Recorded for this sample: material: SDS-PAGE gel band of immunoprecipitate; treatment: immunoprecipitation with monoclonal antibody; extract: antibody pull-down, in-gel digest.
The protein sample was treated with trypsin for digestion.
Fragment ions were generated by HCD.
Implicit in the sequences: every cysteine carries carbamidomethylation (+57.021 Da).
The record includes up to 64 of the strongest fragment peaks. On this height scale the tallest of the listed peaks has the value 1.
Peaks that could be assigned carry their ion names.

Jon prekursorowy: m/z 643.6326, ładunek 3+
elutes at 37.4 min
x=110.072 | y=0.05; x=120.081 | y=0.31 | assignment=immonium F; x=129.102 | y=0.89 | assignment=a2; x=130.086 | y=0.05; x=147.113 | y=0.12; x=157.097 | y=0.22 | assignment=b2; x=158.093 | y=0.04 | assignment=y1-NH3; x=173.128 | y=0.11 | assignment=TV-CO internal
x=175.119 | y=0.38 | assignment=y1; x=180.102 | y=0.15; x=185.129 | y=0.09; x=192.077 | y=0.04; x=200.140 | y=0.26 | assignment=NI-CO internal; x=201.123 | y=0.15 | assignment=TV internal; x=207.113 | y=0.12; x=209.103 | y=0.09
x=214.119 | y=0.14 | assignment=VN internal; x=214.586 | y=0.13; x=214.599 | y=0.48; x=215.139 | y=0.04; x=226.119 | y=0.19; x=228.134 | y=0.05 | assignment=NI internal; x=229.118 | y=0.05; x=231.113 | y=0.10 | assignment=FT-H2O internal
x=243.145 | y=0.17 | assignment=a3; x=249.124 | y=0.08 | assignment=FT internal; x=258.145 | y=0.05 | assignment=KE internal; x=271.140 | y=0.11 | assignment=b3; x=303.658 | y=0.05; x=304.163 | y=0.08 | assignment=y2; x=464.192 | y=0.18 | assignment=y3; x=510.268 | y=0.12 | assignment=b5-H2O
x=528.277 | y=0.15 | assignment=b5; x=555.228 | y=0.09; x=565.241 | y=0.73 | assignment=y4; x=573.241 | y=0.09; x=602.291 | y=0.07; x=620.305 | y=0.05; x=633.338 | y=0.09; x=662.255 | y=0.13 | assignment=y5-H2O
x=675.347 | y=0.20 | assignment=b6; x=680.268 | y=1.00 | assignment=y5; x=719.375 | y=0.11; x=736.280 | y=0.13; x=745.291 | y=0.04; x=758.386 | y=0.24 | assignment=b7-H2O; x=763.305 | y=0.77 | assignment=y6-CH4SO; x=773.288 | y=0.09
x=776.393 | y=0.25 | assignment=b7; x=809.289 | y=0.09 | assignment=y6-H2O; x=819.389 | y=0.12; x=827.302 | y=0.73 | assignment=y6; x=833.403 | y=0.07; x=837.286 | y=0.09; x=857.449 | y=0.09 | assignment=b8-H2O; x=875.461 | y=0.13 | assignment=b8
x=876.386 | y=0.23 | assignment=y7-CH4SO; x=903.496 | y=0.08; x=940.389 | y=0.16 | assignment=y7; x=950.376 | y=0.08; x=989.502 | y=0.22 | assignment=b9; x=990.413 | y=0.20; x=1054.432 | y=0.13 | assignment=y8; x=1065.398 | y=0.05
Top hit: GVNKEFTVNIM[+15.9949]DTCER [0.99]
Modified residues: oxidation on M11 | Formula: C79H129N23O29S2 | Calculated monoisotopic mass: 1927.8768 Da | Backbone bonds with an ion: 13 of 15 | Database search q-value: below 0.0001 | From protein: DnaJ homolog subfamily A member 3, mitochondrial (DNAJA3, Q96EY1) | Organism: Homo sapiens | Precursor neutral mass: 1927.876 Da | Residues the ladder does not order: G1-V2, K4-E5